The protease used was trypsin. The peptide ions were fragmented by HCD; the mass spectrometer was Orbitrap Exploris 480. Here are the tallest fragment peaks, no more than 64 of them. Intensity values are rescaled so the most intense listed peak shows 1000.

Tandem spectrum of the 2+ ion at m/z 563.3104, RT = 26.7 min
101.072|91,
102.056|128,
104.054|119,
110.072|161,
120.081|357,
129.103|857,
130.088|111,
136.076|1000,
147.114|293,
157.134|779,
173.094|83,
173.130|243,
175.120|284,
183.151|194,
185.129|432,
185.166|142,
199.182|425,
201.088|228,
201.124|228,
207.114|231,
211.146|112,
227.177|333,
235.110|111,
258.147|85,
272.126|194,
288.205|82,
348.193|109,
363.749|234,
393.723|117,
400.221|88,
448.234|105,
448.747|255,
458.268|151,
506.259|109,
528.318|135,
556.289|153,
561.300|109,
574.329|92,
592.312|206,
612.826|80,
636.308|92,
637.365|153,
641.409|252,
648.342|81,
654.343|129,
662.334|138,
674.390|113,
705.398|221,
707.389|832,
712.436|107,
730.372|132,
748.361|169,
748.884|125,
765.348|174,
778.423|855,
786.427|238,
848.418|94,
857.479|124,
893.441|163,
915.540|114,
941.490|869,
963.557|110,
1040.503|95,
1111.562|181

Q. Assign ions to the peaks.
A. 175.12 = y1, 288.21 = y2, 707.39 = y6, 778.42 = y7, 941.49 = y8, 185.13 = b2, 348.19 = b3, 157.13 = a2, 120.08 = imm F, 136.08 = imm Y

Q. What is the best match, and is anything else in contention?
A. ALYAGNFTLR (99%)

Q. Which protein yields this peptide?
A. 1-(5-phosphoribosyl)-5-[(5-phosphoribosylamino)methylideneamino] imidazole-4-carboxamide isomerase (hisA, A0A8S0XCF9), residues 226 to 235.